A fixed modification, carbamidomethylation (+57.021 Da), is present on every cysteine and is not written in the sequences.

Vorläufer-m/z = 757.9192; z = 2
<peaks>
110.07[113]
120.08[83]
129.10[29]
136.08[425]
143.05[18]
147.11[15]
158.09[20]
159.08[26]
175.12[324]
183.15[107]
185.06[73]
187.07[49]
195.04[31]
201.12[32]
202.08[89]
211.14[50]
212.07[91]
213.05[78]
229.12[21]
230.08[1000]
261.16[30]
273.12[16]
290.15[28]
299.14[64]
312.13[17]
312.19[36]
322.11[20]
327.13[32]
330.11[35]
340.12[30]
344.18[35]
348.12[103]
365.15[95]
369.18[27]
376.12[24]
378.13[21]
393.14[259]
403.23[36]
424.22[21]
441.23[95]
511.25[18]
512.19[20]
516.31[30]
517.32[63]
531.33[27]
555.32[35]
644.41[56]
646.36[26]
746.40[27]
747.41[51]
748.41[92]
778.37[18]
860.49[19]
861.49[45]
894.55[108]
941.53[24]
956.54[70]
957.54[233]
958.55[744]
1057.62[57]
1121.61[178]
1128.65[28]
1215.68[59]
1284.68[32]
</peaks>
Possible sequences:
* DALSAYHLLTALAR: 99%
Molecular formula: C68H111N19O20 | Error: -0.9 ppm | Intensity explained: 23% | Backbone bonds with an ion: 8 of 13 | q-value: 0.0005 | Precursor neutral mass: 1513.824 Da | Stretches of unproven order: D1-A2, H7-L8, T10-A13
What each peak is: immonium H (110.07) | immonium Y (136.08) | y1-NH3 (158.09) | a2 (159.08) | y1 (175.12) | b2 (187.07) | b4-H2O (369.18) | y5 (531.33) | y6 (644.41) | y8 (894.55) | y9 (1057.62) | y10 (1128.65) | y11 (1215.68)

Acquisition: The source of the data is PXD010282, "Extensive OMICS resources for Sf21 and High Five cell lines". The study's record names Spodoptera frugiperda and Trichoplusia ni. The enzyme used for digestion was trypsin. Fragment m/z values are singly charged equivalents where a charge could be assigned, and as recorded otherwise.